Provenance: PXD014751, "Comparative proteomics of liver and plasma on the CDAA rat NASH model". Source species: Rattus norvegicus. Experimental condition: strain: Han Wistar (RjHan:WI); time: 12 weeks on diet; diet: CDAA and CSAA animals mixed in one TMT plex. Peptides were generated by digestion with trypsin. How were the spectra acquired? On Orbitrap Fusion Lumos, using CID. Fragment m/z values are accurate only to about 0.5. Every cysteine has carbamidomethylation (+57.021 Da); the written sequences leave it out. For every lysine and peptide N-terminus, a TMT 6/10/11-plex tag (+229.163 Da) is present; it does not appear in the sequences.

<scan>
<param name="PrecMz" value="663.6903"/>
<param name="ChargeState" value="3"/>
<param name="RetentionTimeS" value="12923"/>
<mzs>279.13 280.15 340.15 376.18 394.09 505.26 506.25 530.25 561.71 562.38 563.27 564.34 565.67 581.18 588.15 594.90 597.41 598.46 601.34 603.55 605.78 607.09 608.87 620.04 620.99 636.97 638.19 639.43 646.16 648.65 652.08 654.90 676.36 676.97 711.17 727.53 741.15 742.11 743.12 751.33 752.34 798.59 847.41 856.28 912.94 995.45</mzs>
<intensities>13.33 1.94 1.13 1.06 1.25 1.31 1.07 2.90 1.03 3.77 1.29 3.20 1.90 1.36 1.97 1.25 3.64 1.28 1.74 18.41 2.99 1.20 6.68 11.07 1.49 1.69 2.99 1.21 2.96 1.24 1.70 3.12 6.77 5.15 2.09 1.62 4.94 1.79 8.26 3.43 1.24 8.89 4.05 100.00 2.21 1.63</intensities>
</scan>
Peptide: KYDFLIIEDDPY
Confidence: secure, 99%
Molecular formula: C89[13C]8H143N15[15N]2O27
Bond coverage: 5 of 11
Cleavage: one end was not made by the enzyme
Order not shown by the fragments: K1-I6, P11-Y12
Fragment assignments: y(2)+ 279.13; b(6)++ 620.04; y(5)+ 638.19; b(7)++ 676.36; b(8)++ 741.15; y(6)+ 751.33; y(6)+ isotope 752.34; b(9)++ 798.59; b(10)++ 856.28